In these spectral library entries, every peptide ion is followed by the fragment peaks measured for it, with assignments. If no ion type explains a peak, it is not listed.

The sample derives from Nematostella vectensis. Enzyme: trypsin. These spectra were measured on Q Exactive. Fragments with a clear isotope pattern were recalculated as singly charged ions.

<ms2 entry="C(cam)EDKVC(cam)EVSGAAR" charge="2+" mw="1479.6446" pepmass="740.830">
<peak_list>
  <peak mz="133.043" intensity="3" ion="a1"/>
  <peak mz="175.119" intensity="5" ion="y1"/>
  <peak mz="244.129" intensity="8" ion="int(DK)"/>
  <peak mz="246.156" intensity="2" ion="y2"/>
  <peak mz="262.085" intensity="7" ion="a2"/>
  <peak mz="290.080" intensity="11" ion="b2"/>
  <peak mz="343.198" intensity="2" ion="int(DKV)"/>
  <peak mz="374.214" intensity="4" ion="y4"/>
  <peak mz="387.097" intensity="2" ion="b3-H2O"/>
  <peak mz="389.147" intensity="1" ion="int(VC(cam)E)"/>
  <peak mz="405.107" intensity="11" ion="b3"/>
  <peak mz="461.245" intensity="10" ion="y5"/>
  <peak mz="515.190" intensity="3" ion="b4-H2O"/>
  <peak mz="533.203" intensity="6" ion="b4"/>
  <peak mz="560.316" intensity="10" ion="y6"/>
  <peak mz="604.273" intensity="2" ion="a5"/>
  <peak mz="614.259" intensity="5" ion="b5-H2O"/>
  <peak mz="615.243" intensity="4" ion="b5-NH3"/>
  <peak mz="632.269" intensity="11" ion="b5"/>
  <peak mz="689.357" intensity="7" ion="y7"/>
  <peak mz="792.300" intensity="1" ion="b6"/>
  <peak mz="832.364" intensity="2" ion="y8-NH3"/>
  <peak mz="849.386" intensity="47" ion="y8"/>
  <peak mz="948.455" intensity="29" ion="y9"/>
  <peak mz="1076.547" intensity="13" ion="y10"/>
  <peak mz="1191.575" intensity="8" ion="y11"/>
  <peak mz="1480.649" intensity="100" ion="prec"/>
</peak_list>
</ms2>
Confidence: very high